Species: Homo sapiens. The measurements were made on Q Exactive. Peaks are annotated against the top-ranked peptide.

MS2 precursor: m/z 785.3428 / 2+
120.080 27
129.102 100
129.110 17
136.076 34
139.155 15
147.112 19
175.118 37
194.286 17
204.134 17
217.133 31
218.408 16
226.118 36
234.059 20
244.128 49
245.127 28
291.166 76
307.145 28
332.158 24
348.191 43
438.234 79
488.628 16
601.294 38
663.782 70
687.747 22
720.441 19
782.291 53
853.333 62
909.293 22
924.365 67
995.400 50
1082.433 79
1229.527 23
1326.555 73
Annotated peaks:
  175.12 y1
  782.29 y6
  853.33 y7
  924.37 y8
  995.40 y9
  1082.43 y10
  1326.56 y12
  663.78 y12(2+)
  244.13 b2
  226.12 b2-H2O
  217.13 internal PF-CO
  245.13 internal PF
  332.16 internal PFS
  120.08 immonium F
  129.11 immonium R
Rank 1: KDPFSAAAAEC(cam)SC(cam)R, 99%
Formula: C63H100N20O23S2; Source protein: Glutathione hydrolase 7 (GGT7, Q9UJ14); Taxon: Homo sapiens; Observed mass: 1568.671 Da; Order not shown by the fragments: K1-D2, P3-F4, A9-C13